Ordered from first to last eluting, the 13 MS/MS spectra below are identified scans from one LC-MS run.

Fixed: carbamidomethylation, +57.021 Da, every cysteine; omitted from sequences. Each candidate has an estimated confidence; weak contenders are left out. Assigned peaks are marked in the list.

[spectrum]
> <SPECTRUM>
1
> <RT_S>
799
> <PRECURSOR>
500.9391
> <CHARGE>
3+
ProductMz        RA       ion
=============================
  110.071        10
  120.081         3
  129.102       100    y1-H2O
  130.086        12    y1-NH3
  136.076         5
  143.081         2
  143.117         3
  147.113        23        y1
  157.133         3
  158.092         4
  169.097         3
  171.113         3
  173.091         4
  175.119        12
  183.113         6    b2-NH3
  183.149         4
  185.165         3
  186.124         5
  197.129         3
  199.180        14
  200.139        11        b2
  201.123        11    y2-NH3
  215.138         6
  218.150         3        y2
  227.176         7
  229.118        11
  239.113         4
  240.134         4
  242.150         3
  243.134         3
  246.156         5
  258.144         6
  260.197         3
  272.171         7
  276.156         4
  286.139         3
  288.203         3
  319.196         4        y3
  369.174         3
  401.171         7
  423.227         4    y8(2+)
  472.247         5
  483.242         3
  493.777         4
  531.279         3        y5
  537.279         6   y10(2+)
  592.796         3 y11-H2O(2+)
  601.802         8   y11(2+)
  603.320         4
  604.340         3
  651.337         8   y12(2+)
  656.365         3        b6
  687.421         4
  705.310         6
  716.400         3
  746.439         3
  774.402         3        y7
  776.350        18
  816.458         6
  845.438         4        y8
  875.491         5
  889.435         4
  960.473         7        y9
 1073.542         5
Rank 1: AKVELDASRPDTAK, confident, 99%

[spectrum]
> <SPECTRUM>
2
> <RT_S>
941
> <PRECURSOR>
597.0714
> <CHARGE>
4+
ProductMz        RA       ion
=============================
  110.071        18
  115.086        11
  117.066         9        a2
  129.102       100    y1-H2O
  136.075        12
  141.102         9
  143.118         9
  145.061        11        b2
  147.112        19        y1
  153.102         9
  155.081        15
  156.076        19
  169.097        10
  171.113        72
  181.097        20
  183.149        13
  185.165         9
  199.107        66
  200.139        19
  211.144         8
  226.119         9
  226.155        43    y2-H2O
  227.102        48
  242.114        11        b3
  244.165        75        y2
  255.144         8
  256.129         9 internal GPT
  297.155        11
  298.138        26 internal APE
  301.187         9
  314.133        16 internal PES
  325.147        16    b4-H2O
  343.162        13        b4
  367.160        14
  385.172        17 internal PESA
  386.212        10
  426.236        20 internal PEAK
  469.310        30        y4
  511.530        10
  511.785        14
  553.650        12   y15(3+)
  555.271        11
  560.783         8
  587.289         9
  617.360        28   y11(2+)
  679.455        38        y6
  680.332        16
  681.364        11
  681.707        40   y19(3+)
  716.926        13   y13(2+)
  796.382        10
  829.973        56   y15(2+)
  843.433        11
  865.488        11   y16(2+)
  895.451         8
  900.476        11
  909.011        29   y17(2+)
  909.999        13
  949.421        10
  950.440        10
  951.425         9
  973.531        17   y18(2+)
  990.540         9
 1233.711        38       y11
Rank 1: SGPTPESAPEAKPEAEKPLPKPK, confident, 99%

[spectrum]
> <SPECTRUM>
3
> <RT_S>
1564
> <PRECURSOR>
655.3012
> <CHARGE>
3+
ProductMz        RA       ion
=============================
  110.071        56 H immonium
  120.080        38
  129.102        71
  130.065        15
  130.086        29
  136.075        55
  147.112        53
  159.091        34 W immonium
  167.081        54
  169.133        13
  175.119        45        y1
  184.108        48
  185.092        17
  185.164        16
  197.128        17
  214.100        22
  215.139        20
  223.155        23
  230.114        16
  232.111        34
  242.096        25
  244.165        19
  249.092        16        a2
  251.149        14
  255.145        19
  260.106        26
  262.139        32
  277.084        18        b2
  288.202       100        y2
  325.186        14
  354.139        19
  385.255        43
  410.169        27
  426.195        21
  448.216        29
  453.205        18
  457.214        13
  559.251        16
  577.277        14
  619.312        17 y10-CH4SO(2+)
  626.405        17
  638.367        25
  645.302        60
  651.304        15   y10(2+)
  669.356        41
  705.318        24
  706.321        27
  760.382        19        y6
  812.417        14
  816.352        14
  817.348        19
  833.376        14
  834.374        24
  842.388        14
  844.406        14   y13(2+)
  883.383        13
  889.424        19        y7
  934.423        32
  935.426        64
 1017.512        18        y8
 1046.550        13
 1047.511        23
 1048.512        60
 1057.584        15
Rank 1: M(ox)ETWVHM(ox)KEEEVDLR, confident, 99%
Likely interfering peptide: QMLTQEQWDK, charge 2, m/z 653.81; its peaks: y1 (147.112), b2 (260.106), y2 (262.139), y3 (448.216), y5 (705.318), y6 (833.376), y7 (934.423), y8 (1047.511)

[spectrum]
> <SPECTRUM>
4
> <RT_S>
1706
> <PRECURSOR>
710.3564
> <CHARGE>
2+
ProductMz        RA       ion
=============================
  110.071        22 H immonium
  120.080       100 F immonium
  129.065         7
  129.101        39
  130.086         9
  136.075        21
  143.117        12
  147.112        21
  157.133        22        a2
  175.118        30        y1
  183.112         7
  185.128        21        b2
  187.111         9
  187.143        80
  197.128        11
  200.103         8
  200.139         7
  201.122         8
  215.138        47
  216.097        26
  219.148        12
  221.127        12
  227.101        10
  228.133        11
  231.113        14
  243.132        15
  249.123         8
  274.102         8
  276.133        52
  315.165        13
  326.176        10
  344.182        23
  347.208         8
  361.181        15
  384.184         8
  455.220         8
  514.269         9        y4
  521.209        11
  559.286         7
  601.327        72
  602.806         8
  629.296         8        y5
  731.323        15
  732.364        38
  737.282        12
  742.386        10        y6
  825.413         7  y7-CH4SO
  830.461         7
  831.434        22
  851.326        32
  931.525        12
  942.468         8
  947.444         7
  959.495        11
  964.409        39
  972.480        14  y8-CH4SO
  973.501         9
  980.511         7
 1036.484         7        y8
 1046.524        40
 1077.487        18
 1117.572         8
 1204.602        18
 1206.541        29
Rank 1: ALAQFM(ox)LDTHTR, confident, 99%

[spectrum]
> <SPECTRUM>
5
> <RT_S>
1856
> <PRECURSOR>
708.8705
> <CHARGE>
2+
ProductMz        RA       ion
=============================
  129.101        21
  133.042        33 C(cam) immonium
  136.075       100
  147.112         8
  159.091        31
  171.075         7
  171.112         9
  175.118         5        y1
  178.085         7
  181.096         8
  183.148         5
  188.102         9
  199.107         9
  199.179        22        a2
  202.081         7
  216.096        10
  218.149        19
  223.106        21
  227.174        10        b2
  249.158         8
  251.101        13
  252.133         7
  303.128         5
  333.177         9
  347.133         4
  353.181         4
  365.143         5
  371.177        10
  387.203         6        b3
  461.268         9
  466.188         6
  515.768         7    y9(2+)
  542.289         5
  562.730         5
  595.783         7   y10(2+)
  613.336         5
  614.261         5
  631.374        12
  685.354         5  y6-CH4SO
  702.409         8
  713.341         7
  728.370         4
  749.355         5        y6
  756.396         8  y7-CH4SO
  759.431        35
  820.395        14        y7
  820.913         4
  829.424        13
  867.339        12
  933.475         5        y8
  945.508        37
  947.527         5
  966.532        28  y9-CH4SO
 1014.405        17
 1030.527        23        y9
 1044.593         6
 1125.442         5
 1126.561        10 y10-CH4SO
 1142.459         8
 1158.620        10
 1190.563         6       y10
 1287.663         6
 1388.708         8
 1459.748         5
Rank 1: LICPIAM(ox)EQGLR, fairly confident, 90%
Likely interfering peptide: YSNTPTATENVWGAGLKDAK, charge 3, m/z 708.35; its peaks: y1 (147.112), y2 (218.149), b2 (251.101), y3 (333.177), b3 (365.143), y4 (461.268), b4 (466.188), y6 (631.374), y7 (702.409), y8 (759.431), y9 (945.508), y11 (1158.620), y12 (1287.663), y13 (1388.708), y14 (1459.748)

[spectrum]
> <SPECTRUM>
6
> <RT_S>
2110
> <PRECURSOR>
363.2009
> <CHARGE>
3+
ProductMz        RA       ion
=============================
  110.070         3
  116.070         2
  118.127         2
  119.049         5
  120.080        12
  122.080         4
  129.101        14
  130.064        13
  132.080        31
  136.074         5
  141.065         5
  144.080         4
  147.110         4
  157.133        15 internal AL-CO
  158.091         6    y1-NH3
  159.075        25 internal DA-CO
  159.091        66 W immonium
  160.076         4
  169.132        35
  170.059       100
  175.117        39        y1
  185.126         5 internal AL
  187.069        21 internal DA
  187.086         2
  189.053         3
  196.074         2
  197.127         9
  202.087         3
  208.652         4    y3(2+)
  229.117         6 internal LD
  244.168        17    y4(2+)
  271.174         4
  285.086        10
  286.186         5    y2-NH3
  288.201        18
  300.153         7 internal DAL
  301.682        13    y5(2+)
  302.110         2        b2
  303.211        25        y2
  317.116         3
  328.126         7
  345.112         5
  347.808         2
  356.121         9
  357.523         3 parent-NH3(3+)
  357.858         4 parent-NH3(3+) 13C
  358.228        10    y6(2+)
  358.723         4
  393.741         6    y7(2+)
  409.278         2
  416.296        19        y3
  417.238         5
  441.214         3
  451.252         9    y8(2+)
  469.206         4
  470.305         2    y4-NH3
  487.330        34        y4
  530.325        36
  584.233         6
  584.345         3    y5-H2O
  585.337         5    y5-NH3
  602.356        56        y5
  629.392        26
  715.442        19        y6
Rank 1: WDALDALKR, confident, 99%

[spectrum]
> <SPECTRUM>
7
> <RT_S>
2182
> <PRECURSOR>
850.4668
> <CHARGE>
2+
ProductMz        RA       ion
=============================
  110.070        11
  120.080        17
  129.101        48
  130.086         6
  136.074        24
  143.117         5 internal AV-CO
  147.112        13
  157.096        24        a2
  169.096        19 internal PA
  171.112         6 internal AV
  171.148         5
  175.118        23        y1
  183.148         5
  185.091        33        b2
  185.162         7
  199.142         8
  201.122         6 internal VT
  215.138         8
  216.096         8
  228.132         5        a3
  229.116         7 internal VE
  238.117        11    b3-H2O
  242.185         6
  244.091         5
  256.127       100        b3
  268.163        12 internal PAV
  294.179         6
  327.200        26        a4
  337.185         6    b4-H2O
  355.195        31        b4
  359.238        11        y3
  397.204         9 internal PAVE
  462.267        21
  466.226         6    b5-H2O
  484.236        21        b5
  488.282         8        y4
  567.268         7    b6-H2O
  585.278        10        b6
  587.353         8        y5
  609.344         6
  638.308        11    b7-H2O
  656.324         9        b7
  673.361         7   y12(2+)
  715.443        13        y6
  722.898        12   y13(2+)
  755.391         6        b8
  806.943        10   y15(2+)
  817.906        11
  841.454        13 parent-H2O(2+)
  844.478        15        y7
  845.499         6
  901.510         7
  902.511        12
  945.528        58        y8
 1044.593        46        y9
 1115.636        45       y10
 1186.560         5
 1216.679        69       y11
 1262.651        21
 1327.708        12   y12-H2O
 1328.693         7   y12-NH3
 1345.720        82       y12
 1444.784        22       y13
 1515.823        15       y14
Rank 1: SPAVETAVTEKVEALR, confident, 99%

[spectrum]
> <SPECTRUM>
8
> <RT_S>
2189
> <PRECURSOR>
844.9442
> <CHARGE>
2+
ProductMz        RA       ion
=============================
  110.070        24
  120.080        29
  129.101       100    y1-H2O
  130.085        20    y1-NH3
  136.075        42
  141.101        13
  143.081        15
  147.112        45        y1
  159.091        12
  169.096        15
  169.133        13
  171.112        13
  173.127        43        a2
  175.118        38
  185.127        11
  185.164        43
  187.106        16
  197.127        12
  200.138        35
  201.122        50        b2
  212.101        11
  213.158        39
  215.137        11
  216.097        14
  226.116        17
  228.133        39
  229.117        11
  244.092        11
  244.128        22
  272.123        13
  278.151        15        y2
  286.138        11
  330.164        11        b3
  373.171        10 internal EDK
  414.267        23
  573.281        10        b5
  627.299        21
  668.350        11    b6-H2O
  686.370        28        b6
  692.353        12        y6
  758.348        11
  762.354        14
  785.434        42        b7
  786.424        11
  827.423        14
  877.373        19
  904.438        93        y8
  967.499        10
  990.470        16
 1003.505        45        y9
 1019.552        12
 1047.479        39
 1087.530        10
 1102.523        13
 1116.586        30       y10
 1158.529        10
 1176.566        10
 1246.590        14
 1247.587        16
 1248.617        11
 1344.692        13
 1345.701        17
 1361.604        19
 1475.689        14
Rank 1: SLEDKLVPDETALMK, confident, 99%

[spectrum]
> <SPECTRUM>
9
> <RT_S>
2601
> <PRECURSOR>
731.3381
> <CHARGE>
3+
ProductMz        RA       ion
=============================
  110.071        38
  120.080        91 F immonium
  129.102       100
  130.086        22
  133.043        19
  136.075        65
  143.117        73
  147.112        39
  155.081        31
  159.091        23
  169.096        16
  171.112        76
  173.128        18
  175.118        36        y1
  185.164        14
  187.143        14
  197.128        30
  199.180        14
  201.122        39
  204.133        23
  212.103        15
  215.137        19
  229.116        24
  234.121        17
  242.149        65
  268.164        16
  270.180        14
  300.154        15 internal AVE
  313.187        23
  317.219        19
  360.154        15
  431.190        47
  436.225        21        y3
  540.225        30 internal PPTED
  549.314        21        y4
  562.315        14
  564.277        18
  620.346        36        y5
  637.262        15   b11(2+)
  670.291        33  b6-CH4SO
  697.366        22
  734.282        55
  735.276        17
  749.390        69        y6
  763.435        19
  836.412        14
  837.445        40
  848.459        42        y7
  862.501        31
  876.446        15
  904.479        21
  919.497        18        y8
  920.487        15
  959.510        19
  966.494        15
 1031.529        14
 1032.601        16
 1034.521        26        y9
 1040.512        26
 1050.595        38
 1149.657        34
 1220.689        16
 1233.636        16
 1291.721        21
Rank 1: M(ox)M(ox)RPGEPPTEDAVEALFNR, confident, 98%

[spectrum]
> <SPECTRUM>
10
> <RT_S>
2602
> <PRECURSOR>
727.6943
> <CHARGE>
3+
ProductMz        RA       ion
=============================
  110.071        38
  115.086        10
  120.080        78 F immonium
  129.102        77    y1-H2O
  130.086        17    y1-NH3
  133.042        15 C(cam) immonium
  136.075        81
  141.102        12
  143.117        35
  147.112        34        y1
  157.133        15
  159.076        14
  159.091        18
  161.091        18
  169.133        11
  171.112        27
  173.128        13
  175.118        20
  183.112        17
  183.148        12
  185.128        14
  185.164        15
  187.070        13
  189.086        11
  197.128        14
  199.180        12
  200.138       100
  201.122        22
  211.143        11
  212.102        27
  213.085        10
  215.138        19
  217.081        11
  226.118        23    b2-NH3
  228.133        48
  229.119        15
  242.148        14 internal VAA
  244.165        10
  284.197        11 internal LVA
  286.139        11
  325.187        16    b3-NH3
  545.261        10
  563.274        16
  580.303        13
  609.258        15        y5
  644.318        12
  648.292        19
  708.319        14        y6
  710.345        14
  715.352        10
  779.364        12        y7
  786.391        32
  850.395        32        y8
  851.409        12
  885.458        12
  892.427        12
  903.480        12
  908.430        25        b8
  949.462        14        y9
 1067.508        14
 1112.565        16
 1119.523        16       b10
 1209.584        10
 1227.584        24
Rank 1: NKVCFTASPNLVAAVEDAM(ox)K, fairly confident, 90%

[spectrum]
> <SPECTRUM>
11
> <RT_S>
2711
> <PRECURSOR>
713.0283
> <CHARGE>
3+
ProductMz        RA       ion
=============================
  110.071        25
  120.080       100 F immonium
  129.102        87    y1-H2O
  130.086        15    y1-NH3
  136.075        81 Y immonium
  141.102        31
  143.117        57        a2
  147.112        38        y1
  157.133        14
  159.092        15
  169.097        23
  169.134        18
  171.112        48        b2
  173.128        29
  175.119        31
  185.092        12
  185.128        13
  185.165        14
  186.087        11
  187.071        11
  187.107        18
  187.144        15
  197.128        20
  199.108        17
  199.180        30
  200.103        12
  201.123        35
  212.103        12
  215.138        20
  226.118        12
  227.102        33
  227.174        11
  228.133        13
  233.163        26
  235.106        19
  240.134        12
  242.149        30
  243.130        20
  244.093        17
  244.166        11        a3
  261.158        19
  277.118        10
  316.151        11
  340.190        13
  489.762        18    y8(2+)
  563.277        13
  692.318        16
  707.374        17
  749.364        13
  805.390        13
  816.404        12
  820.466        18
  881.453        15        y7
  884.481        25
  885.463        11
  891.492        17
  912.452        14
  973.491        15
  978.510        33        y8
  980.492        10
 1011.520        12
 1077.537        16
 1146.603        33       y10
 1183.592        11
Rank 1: AVTTEFENVPAPSLEYLEK, fairly confident, 90%

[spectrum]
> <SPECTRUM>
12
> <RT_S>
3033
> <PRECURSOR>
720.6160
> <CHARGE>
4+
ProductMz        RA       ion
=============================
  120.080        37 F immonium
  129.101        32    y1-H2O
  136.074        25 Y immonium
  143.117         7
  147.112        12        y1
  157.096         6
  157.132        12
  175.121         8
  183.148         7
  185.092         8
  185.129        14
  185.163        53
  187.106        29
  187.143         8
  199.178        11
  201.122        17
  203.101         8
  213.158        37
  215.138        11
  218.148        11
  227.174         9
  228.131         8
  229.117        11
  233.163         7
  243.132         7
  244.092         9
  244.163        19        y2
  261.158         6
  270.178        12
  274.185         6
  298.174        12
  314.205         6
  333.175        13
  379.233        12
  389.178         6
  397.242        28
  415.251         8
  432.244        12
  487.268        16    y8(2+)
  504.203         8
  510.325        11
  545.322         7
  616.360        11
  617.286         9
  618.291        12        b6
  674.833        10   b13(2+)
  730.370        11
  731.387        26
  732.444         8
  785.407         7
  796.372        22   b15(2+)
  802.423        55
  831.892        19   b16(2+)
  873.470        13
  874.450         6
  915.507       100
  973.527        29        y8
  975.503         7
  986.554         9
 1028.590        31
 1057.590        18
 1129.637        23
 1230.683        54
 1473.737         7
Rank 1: AKM(ox)EAAGADRFAIQDALMPYQDLLPK, fairly confident, 90%

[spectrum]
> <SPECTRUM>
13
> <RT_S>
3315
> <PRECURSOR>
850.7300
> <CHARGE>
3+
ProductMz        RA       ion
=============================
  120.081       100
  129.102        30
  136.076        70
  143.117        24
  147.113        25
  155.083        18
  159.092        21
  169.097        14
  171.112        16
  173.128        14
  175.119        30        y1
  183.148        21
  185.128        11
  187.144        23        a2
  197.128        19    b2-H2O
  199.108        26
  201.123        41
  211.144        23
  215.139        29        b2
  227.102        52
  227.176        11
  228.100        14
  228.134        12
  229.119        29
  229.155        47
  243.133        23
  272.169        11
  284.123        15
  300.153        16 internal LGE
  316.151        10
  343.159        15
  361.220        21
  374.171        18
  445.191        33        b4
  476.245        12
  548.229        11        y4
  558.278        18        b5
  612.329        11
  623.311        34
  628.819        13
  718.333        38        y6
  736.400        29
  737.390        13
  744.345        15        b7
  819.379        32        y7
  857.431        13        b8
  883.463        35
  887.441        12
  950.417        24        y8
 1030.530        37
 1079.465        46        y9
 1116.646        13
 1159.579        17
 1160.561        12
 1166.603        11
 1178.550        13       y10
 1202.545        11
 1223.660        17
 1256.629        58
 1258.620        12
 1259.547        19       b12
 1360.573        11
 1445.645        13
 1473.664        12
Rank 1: TLDDLGELATDDLVEMTGIDEER, confident, 99%

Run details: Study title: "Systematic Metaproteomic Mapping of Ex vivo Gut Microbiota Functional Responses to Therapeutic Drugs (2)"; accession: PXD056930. Ex vivo fecal microbiota cultured with drugs; proteins trypsin-digested; label-free nanoLC-MS/MS on C18 tip column, 1 h gradient, Orbitrap Exploris 480, DDA top-15 HCD. Peptides were generated by digestion with trypsin. Mass spectrometer: Orbitrap Exploris 480. Fragmentation method: HCD.